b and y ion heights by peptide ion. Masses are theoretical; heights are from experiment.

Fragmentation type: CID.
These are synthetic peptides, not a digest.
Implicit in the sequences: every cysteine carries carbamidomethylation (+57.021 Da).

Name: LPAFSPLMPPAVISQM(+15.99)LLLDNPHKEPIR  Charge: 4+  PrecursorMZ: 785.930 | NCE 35
```text
add_peak(553.291, 0.09) [y9++]
add_peak(602.989, 0.14) [y15+++]
add_peak(609.833, 0.05) [y10++]
add_peak(640.684, 0.18) [y16+++]
add_peak(666.375, 0.09) [y11++]
add_peak(673.707, 0.09) [y17+++]
add_peak(722.917, 0.09) [y12++]
add_peak(726.419, 0.18) [b7]
add_peak(762.088, 0.05) [y20+++]
add_peak(796.435, 0.05) [y13++]
add_peak(805.768, 0.09) [y21+++]
add_peak(857.459, 1.00) [b8]
add_peak(860.464, 0.23) [y14++]
add_peak(876.505, 0.23) [y7]
add_peak(903.980, 0.32) [y15++]
add_peak(904.824, 0.55) [y24+++]
add_peak(960.522, 0.50) [y16++]
add_peak(1010.056, 0.18) [y17++]
add_peak(1045.575, 0.14) [y18++]
add_peak(1094.101, 0.64) [y19++]
add_peak(1122.602, 0.14) [b11]
add_peak(1142.628, 0.45) [y20++]
add_peak(1221.670, 0.14) [b12]
```

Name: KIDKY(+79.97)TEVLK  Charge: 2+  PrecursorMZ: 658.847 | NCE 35
```text
add_peak(242.186, 0.14) [b2]
add_peak(260.197, 0.27) [y2]
add_peak(295.181, 0.01) [y5++]
add_peak(357.213, 0.28) [b3]
add_peak(359.265, 0.26) [y3]
add_peak(415.196, 0.02) [b6++]
add_peak(479.718, 0.07) [b7++]
add_peak(480.744, 0.09) [y7++]
add_peak(485.308, 0.12) [b4]
add_peak(488.308, 0.09) [y4]
add_peak(529.252, 0.50) [b8++]
add_peak(538.257, 0.43) [y8++]
add_peak(585.794, 0.56) [b9++]
add_peak(589.356, 0.12) [y5]
add_peak(594.799, 0.85) [y9++]
add_peak(728.338, 0.05) [b5]
add_peak(829.386, 0.07) [b6]
add_peak(832.385, 0.33) [y6]
add_peak(958.428, 0.43) [b7]
add_peak(960.480, 0.72) [y7]
add_peak(1057.497, 0.97) [b8]
add_peak(1075.507, 0.75) [y8]
add_peak(1170.581, 1.00) [b9]
add_peak(1188.591, 0.34) [y9]
```

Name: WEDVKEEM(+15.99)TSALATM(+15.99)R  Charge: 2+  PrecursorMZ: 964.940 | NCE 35
```text
add_peak(316.129, 0.07) [b2]
add_peak(322.154, 0.02) [y2]
add_peak(423.202, 0.18) [y3]
add_peak(431.156, 0.32) [b3]
add_peak(433.724, 0.02) [y8++]
add_peak(494.239, 0.36) [y4]
add_peak(507.241, 0.04) [y9++]
add_peak(530.225, 0.30) [b4]
add_peak(532.224, 0.02) [b8++]
add_peak(571.763, 0.04) [y10++]
add_peak(607.323, 0.25) [y5]
add_peak(636.284, 0.07) [y11++]
add_peak(658.320, 0.09) [b5]
add_peak(661.782, 0.04) [b11++]
add_peak(678.360, 0.23) [y6]
add_peak(700.331, 0.46) [y12++]
add_peak(718.324, 0.61) [b12++]
add_peak(749.866, 0.70) [y13++]
add_peak(753.843, 0.05) [b13++]
add_peak(765.392, 0.32) [y7]
add_peak(787.362, 0.29) [b6]
add_peak(804.367, 0.05) [b14++]
add_peak(807.379, 0.79) [y14++]
add_peak(866.440, 0.36) [y8]
add_peak(871.900, 0.11) [y15++]
add_peak(877.884, 0.61) [b15++]
add_peak(916.405, 0.41) [b7]
add_peak(1013.475, 0.34) [y9]
add_peak(1063.440, 0.12) [b8]
add_peak(1142.518, 0.55) [y10]
add_peak(1164.488, 0.12) [b9]
add_peak(1251.520, 0.07) [b10]
add_peak(1271.561, 1.00) [y11]
add_peak(1322.557, 0.16) [b11]
add_peak(1399.656, 0.27) [y12]
add_peak(1435.641, 0.21) [b12]
add_peak(1498.724, 0.04) [y13]
add_peak(1506.678, 0.23) [b13]
add_peak(1607.726, 0.07) [b14]
add_peak(1613.751, 0.02) [y14]
add_peak(1754.761, 0.04) [b15]
```

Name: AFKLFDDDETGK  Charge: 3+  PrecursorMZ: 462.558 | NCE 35
```text
add_peak(147.113, 0.02) [y1]
add_peak(204.134, 0.03) [y2]
add_peak(217.616, 0.04) [y4++]
add_peak(219.113, 0.13) [b2]
add_peak(230.650, 0.02) [b4++]
add_peak(275.129, 0.02) [y5++]
add_peak(304.184, 0.03) [b5++]
add_peak(305.182, 0.10) [y3]
add_peak(332.643, 0.02) [y6++]
add_peak(347.208, 0.07) [b3]
add_peak(361.697, 0.19) [b6++]
add_peak(390.156, 0.11) [y7++]
add_peak(419.211, 0.18) [b7++]
add_peak(434.225, 0.24) [y4]
add_peak(476.724, 0.04) [b8++]
add_peak(520.233, 0.06) [y9++]
add_peak(541.245, 0.09) [b9++]
add_peak(549.251, 0.16) [y5]
add_peak(584.280, 1.00) [y10++]
add_peak(607.360, 0.09) [b5]
add_peak(620.280, 0.07) [b11++]
add_peak(657.814, 0.45) [y11++]
add_peak(664.278, 0.46) [y6]
add_peak(722.387, 0.06) [b6]
add_peak(779.305, 0.07) [y7]
add_peak(837.414, 0.01) [b7]
add_peak(926.374, 0.01) [y8]
add_peak(1039.458, 0.01) [y9]
```

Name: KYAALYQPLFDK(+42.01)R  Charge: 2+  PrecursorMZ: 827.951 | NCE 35
```text
add_peak(292.166, 0.04) [b2]
add_peak(345.224, 0.46) [y2]
add_peak(363.203, 0.07) [b3]
add_peak(409.232, 0.02) [y6++]
add_peak(434.240, 0.06) [b4]
add_peak(460.251, 0.06) [y3]
add_peak(547.324, 0.23) [b5]
add_peak(554.793, 0.02) [y8++]
add_peak(607.320, 0.07) [y4]
add_peak(611.335, 0.04) [y9++]
add_peak(682.372, 0.06) [y11++]
add_peak(710.387, 0.29) [b6]
add_peak(720.404, 0.04) [y5]
add_peak(740.895, 0.02) [b12++]
add_peak(763.904, 0.10) [y12++]
add_peak(817.457, 1.00) [y6]
add_peak(838.446, 0.22) [b7]
add_peak(935.499, 0.02) [b8]
add_peak(945.515, 0.38) [y7]
add_peak(1048.583, 0.06) [b9]
add_peak(1108.579, 0.79) [y8]
add_peak(1195.651, 0.06) [b10]
add_peak(1221.663, 0.25) [y9]
add_peak(1292.700, 0.17) [y10]
add_peak(1310.678, 0.46) [b11]
add_peak(1363.737, 0.20) [y11]
add_peak(1480.783, 0.04) [b12]
add_peak(1526.800, 0.10) [y12]
```

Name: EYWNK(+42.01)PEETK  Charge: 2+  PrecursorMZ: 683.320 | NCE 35
```text
add_peak(248.160, 0.04) [y2]
add_peak(293.113, 0.02) [b2]
add_peak(377.203, 0.03) [y3]
add_peak(444.227, 0.02) [y7++]
add_peak(479.193, 0.02) [b3]
add_peak(506.246, 0.02) [y4]
add_peak(537.267, 0.26) [y8++]
add_peak(593.235, 0.04) [b4]
add_peak(603.298, 1.00) [y5]
add_peak(618.798, 0.03) [y9++]
add_peak(763.341, 0.16) [b5]
add_peak(773.404, 0.17) [y6]
add_peak(887.447, 0.19) [y7]
add_peak(989.436, 0.01) [b7]
add_peak(1073.526, 0.10) [y8]
add_peak(1118.479, 0.04) [b8]
add_peak(1219.527, 0.02) [b9]
```

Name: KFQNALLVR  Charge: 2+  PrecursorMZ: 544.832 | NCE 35
```text
add_peak(175.119, 0.11) [y1]
add_peak(259.640, 0.06) [b4++]
add_peak(274.187, 0.12) [y2]
add_peak(276.171, 0.10) [b2]
add_peak(343.221, 0.01) [y6++]
add_peak(351.700, 0.01) [b6++]
add_peak(387.271, 0.19) [y3]
add_peak(404.229, 0.04) [b3]
add_peak(407.251, 0.01) [y7++]
add_peak(457.777, 0.04) [b8++]
add_peak(480.785, 0.07) [y8++]
add_peak(500.355, 0.22) [y4]
add_peak(518.272, 0.06) [b4]
add_peak(571.393, 0.27) [y5]
add_peak(589.309, 0.03) [b5]
add_peak(685.436, 0.49) [y6]
add_peak(702.393, 0.05) [b6]
add_peak(813.494, 0.79) [y7]
add_peak(815.477, 0.11) [b7]
add_peak(914.546, 0.14) [b8]
add_peak(960.562, 1.00) [y8]
```

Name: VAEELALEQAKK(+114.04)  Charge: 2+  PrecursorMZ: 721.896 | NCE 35
```text
add_peak(261.156, 0.26) [y1]
add_peak(300.155, 0.05) [b3]
add_peak(389.251, 0.37) [y2]
add_peak(415.740, 0.02) [y6++]
add_peak(429.198, 0.11) [b4]
add_peak(451.259, 0.02) [y7++]
add_peak(460.288, 0.35) [y3]
add_peak(507.801, 0.05) [y8++]
add_peak(542.282, 0.17) [b5]
add_peak(572.322, 0.07) [y9++]
add_peak(588.346, 0.42) [y4]
add_peak(613.319, 0.36) [b6]
add_peak(636.843, 0.21) [y10++]
add_peak(672.362, 0.11) [y11++]
add_peak(726.403, 0.08) [b7]
add_peak(830.473, 0.89) [y6]
add_peak(855.446, 0.23) [b8]
add_peak(901.510, 1.00) [y7]
add_peak(983.504, 0.14) [b9]
add_peak(1014.594, 0.25) [y8]
add_peak(1054.542, 0.32) [b10]
add_peak(1143.637, 0.11) [y9]
add_peak(1182.636, 0.10) [b11]
add_peak(1272.679, 0.03) [y10]
```